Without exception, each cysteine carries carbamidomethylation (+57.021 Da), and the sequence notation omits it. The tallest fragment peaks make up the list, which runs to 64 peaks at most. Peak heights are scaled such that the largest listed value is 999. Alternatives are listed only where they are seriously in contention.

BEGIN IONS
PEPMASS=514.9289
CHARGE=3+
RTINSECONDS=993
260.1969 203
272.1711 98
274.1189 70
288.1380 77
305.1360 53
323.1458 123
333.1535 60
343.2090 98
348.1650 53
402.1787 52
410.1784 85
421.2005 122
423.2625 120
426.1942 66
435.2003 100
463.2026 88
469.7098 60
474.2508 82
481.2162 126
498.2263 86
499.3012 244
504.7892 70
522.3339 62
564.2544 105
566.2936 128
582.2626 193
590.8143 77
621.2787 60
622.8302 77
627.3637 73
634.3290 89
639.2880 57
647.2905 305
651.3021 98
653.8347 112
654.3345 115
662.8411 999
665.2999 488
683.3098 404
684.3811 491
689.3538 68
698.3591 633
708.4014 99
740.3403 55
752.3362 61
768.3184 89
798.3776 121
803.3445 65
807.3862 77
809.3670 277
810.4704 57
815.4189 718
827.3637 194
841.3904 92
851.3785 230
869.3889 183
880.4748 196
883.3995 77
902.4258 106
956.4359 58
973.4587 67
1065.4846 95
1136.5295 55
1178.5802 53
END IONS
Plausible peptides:
- FAGSGDKATGEVYLK [high, 99%]
Modified residues: none | Elemental formula: C69H107N17O23 | Theoretical neutral mass: 1541.7726 Da | Mass error: -5.0 ppm | Share of listed intensity explained: 30% | Cleavages seen: 10 of 14 | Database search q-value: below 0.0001 | Protein: Alanine--tRNA ligase (alaS, Q1D084) | Location: 449-463 | Organism: Myxococcus xanthus | Order not fixed by the main ion series: G5-D6, A8-T9, G10-E11, L14-K15
What each peak is:
260.1969 y2+
402.1787 b5-H2O+
423.2625 y3+
504.7892 y9++
522.3339 y4+
590.8143 y11++
634.3290 y12++
653.8347 y13-H2O++
654.3345 y13-NH3++
662.8411 y13++
689.3538 y14-H2O++
698.3591 y14++
708.4014 y6+
880.4748 y8+
Likely also present: TLMGQGVAPR [z=2] - y2+ 272.1711, y3+ 343.2090, y5+ 499.3012, y7+ 684.3811, y8+ 815.4189

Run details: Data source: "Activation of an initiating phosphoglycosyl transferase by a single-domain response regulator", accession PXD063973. The material is from Myxococcus xanthus DK 1622. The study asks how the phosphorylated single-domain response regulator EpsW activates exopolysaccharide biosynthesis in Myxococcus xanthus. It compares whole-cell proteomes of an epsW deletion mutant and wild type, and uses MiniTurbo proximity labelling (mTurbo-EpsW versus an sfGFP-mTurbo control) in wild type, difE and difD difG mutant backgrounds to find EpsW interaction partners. Experimental condition: strain: DK1622 background; material: cells. The proteins were cleaved with trypsin. The measurements used Orbitrap Exploris 480 as the mass spectrometer and HCD for fragmentation.